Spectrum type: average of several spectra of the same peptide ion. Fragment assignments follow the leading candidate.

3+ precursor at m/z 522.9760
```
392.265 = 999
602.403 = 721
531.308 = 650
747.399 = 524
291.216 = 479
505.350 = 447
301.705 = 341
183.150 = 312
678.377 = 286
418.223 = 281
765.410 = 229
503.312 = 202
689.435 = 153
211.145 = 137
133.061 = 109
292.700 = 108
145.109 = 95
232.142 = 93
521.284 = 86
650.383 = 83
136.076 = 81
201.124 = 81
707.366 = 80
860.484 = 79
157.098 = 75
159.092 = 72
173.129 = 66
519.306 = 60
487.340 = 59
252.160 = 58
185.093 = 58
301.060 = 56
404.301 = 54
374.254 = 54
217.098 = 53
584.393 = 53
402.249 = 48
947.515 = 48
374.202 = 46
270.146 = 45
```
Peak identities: 291.216 [y1]; 392.265 [y2]; 505.350 [y3]; 602.403 [y4]; 301.705 [y4++]; 689.435 [y5]; 232.142 [b1]; 418.223 [b2]; 531.308 [b3]; 678.377 [b4]; 765.410 [b5]; 374.254 [y2-H2O]; 487.340 [y3-H2O]; 584.393 [y4-H2O]; 292.700 [y4-H2O++]; 747.399 [b5-H2O]; 860.484 [b6-H2O]; 947.515 [b7-H2O]; 503.312 [a3]; 650.383 [a4]; 157.098 [int SP-CO]; 173.129 [int SL-CO]; 183.150 [int PL-CO]; 185.093 [int SP]; 201.124 [int SL]; 211.145 [int PL]; 159.092 [imm(W)]; 145.109 [intact tag]
ID: (+144.10)-SWLFSLSPLTK(+144.10) (99%)
Modifications: an iTRAQ 4-plex tag on the N-terminus and an iTRAQ 4-plex tag on K11 | Calculated mass: 1565.9061 Da

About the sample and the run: Sample organism: Plasmodium falciparum. Precursor fragmentation: HCD.